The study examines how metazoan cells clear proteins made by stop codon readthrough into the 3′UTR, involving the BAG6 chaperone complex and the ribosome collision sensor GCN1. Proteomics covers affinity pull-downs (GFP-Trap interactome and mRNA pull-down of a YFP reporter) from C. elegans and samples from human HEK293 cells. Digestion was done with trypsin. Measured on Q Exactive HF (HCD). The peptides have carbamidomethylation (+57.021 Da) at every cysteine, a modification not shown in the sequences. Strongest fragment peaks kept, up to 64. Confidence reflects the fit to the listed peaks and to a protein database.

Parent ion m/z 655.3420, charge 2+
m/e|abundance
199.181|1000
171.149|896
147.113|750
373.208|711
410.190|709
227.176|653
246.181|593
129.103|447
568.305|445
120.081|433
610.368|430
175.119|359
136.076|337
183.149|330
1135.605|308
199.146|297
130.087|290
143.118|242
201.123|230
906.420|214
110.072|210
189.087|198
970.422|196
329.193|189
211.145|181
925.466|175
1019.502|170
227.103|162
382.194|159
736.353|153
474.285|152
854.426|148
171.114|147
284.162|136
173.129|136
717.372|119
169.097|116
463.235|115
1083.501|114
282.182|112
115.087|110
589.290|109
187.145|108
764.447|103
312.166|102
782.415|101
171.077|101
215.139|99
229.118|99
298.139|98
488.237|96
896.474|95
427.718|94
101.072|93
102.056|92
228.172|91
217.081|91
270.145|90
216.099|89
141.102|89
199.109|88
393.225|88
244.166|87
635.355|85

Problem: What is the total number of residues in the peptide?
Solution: Length: 11 residues.

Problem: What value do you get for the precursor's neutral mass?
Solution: With 1.00728 as the proton mass, (m/z − 1.00728) × 2 = 1308.669 Da.

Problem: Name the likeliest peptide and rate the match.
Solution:
  LLLSM(ox)FTDPEK	99%

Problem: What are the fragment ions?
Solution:
147.113,y1
373.208,y3
488.237,y4
589.290,y5
736.353,y6
970.422,y8
1083.501,y9
227.176,b2
129.103,y1-H2O
130.087,y1-NH3
906.420,y8-CH4SO
1019.502,y9-CH4SO
199.181,a2
102.056,imm(E)
120.081,imm(F)

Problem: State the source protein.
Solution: HEAT repeat-containing protein 1 homolog (toe-1, Q23495, Caenorhabditis elegans), residues 225 to 235.